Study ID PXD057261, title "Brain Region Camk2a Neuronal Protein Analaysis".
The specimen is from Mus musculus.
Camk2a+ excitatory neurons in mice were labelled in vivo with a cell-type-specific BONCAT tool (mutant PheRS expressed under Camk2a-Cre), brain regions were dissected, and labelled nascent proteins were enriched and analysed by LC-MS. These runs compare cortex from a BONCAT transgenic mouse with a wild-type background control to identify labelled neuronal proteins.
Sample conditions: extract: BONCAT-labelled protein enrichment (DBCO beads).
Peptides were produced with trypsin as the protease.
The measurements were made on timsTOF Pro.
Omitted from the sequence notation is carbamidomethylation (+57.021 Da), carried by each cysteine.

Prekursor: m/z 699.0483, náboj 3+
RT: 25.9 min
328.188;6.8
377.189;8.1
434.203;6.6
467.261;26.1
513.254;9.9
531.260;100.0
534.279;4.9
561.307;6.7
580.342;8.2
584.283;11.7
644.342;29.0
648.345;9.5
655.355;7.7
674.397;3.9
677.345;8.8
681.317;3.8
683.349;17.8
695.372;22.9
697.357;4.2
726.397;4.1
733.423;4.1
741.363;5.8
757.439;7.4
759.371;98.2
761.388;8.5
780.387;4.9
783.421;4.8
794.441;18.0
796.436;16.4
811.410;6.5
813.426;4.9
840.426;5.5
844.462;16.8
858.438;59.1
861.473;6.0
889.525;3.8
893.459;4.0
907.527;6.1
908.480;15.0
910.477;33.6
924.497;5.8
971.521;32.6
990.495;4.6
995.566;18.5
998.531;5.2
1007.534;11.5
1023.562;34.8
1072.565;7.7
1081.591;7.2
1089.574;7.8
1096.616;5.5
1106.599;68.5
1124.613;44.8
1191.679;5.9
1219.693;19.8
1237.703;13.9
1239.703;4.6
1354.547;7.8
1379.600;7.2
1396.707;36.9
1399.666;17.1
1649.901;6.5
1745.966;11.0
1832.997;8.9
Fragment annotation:
  377.19 y3
  434.20 y4
  531.26 y5
  644.34 y6
  759.37 y7
  858.44 y8
  971.52 y9
  1072.57 y10
  1745.97 y16
  1833.00 y17
  998.53 y18++
  584.28 b5
  683.35 b6
  796.44 b7
  910.48 b8
  1023.56 b9
  1124.61 b10
  1237.70 b11
  726.40 b13++
  467.26 y5-CH4SO
  513.25 y5-H2O
  580.34 y6-CH4SO
  695.37 y7-CH4SO
  741.36 y7-H2O
  794.44 y8-CH4SO
  840.43 y8-H2O
  907.53 y9-CH4SO
  908.48 y17-NH3++
  893.46 b8-NH3
  1106.60 b10-H2O
  1219.69 b11-H2O
  924.50 b17-H2O++
  655.36 a6
  995.57 a9
  1096.62 a10
  328.19 int. LVD
  674.40 int. PHVLNL
Suggested sequence: VYSPHVLNLTLVDLPGM[+15.9949]T[-18.0106]K
Certainty: 80%
Also possible: VYSPHVLNLTLVDLP[+15.9949]GMT[-18.0106]K (confidence 10%)
Protein: Dynamin-1 (Dnm1, P39053)
Organism: Mus musculus
Precursor neutral mass: 2094.123 Da